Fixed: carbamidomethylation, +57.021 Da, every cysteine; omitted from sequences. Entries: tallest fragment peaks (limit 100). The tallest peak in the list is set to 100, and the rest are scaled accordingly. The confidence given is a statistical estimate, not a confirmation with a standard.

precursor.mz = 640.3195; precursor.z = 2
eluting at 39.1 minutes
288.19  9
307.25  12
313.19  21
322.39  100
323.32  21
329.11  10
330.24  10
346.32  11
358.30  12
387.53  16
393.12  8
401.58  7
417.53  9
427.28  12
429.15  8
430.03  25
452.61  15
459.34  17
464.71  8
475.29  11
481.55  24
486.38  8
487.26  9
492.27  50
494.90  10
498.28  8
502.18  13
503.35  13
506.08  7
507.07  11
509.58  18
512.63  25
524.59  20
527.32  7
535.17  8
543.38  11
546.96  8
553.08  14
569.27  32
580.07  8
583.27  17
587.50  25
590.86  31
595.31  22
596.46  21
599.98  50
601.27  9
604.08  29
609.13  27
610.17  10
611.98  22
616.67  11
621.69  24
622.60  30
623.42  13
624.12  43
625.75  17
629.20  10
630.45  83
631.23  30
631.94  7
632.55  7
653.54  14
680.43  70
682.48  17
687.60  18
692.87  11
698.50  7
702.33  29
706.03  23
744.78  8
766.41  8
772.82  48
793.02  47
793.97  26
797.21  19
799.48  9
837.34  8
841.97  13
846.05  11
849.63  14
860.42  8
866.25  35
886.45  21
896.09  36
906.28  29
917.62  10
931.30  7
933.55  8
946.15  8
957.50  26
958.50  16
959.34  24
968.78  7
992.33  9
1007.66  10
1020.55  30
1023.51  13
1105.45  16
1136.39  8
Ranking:
  VCNLIGMM[+15.9949]GLR 90%
  VCNLIGM[+15.9949]MGLR 5%
Same sequence; the site is what is uncertain.
Modified residues: oxidation on M8 | Share of listed intensity explained: 18% | Cleavages seen: 8 of 10 | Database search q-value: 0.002 | Measured neutral mass: 1278.624 Da
Annotation under the best match: y2 (288.19); b4 (487.26); y4 (492.27); b5-NH3 (583.27); y10^2 (590.86); y6 (680.43); y7 (793.02); y7+i (793.97); y8 (906.28); b9 (992.33); y9 (1020.55); b10 (1105.45)

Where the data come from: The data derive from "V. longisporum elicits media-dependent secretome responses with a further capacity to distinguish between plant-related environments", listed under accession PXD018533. organism=Verticillium longisporum. Sample conditions: strain: Vl43; material: culture supernatant (exoproteome); medium: simulated xylem medium; time: 4 days in test medium after 4 days pre-culture. Peptides were produced with trypsin as the protease. Measured on LTQ Orbitrap Velos (CID). Fragments were measured at unit resolution, so match them within 0.5 m/z.